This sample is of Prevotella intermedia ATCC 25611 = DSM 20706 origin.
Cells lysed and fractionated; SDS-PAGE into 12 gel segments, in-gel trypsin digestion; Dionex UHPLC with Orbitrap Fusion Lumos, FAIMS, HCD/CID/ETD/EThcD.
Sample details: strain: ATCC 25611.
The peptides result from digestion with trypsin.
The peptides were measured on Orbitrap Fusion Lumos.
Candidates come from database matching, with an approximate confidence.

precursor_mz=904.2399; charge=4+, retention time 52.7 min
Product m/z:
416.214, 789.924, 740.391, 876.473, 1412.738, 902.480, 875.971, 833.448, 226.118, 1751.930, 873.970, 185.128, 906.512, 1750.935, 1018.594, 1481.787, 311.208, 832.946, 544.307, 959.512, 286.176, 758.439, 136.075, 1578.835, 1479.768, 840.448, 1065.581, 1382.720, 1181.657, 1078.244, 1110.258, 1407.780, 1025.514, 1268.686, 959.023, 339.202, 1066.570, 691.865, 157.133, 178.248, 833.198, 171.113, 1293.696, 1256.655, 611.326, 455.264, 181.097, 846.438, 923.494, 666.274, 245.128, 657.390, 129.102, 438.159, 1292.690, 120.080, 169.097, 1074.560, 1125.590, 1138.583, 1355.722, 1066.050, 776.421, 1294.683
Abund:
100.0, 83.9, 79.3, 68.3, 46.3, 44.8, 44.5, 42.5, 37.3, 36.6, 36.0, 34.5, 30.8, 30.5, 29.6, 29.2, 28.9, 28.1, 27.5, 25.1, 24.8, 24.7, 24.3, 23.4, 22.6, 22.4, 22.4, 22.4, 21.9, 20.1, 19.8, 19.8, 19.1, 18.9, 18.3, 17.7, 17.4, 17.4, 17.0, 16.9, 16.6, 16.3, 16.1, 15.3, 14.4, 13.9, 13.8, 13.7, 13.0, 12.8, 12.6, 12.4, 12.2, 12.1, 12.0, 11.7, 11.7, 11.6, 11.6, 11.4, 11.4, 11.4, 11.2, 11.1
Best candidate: IATPPFLPRPQVGFQDVPAGIGSSYIFTLKPGDK, 0.90
Mods: none; Chemical formula: C170H261N41O46; Precursor error: -1.1 ppm; Backbone bonds with an ion: 12 of 33; Species: Prevotella intermedia
Fragment assignments:
mz,ion
120.08,immonium F
129.10,y1-H2O
136.08,immonium Y
157.13,a2
185.13,b2
226.12,internal PAG
286.18,b3
339.20,internal PAGI
416.21,y4
455.26,internal PPFL
544.31,y5
657.39,y6
758.44,y7
832.95,y31^4
833.20,y31^4 isotope
833.45,y31^4 2nd isotope
873.97,b16-H2O^2
875.97,y17^2
876.47,y17^2 isotope
923.49,b17-H2O^2
1018.59,y9
1110.26,y31^3
1181.66,y10
1268.69,y11
1355.72,y12
1412.74,y13
1750.94,y17
1751.93,y17 isotope